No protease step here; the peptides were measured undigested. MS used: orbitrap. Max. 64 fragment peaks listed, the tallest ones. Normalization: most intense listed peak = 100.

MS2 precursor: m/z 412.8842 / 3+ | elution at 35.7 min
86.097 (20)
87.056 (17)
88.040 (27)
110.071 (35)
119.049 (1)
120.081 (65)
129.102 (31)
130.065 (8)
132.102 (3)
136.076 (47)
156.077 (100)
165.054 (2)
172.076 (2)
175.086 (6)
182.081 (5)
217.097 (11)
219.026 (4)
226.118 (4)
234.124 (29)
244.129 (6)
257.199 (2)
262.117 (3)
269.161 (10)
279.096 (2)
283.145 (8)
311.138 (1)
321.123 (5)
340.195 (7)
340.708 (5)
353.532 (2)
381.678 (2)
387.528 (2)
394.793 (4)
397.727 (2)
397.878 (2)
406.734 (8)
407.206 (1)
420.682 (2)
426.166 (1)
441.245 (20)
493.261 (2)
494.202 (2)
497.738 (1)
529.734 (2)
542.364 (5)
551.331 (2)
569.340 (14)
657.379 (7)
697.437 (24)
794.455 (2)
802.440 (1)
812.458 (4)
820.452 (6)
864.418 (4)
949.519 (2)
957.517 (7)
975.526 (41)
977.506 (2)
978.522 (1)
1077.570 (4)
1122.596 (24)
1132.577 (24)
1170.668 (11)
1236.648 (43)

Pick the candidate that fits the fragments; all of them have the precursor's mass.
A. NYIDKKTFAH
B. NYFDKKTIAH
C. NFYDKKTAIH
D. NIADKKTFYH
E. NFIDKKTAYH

Final answer: C, NFYDKKTAIH.

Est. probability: 0.99
Interpreted peaks:
ion	m/z
Imm-L/I	86.097
a1	87.056
Imm-D	88.040
Imm-H	110.071
Imm-F	120.081
Imm-Y	136.076
y1	156.077
a2	234.124
internal-DK	244.129
internal-KK	257.199
b2	262.117
y2	269.161
internal-YD	279.096
internal-FY-CO	283.145
internal-FY	311.138
y3	340.195
y6-NH3++	340.708
y7-H2O++	397.727
y7++	406.734
parent-NH3+++	407.206
internal-FYD	426.166
y4	441.245
y5-H2O	551.331
y5	569.340
y6	697.437
y7-H2O	794.455
y7	812.458
y8-H2O	957.517
y8	975.526
y9	1122.596